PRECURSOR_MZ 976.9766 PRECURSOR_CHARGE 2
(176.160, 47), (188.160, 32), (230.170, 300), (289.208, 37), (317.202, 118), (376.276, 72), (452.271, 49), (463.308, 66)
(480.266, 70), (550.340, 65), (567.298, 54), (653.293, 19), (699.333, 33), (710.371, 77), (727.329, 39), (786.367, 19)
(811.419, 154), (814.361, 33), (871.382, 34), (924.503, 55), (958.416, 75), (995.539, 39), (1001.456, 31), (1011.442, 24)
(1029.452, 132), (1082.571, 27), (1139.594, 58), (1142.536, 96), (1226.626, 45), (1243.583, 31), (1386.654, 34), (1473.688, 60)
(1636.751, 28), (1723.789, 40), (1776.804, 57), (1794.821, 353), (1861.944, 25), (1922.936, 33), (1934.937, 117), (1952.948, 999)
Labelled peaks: 376.28: y1, 463.31: y2, 550.34: y3, 710.37: y4, 811.42: y5, 924.50: y6, 995.54: y7, 1082.57: y8, 1139.59: y9, 1226.63: y10, 1386.65: y11, 1473.69: y12, 1636.75: y13, 317.20: b1, 480.27: b2, 567.30: b3, 727.33: b4, 814.36: b5, 871.38: b6, 958.42: b7, 1029.45: b8, 1142.54: b9, 1243.58: b10, 1011.44: b8-H2O, 289.21: a1, 452.27: a2, 699.33: a4, 786.37: a5, 1001.46: a8, 1952.95: precursor, 230.17: tag ion
Top candidate: (tmt)-SYSC(cam)SGSAITC(cam)SSK(tmt)
Probability correct: 0.99
Precursor mass error: +0.1 ppm; Explained intensity: 80%; Cleavages seen: 13 of 13; From protein: Phospholipase A2 (PLA2G1B, P04054); Species: Homo sapiens; Neutral mass: 1951.939 Da; Specificity: one end was not made by the enzyme; Order not shown by the fragments: none

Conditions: Organism: Homo sapiens. Sample details: material: esophageal biopsy; multiplexed: Barrett's esophagus, paired adjacent normal and non-Barrett's control biopsies. Protease for the digest: trypsin. These spectra were measured on Q Exactive HF-X. Processing: isotope clusters collapsed and converted to charge 1; other peaks left as measured.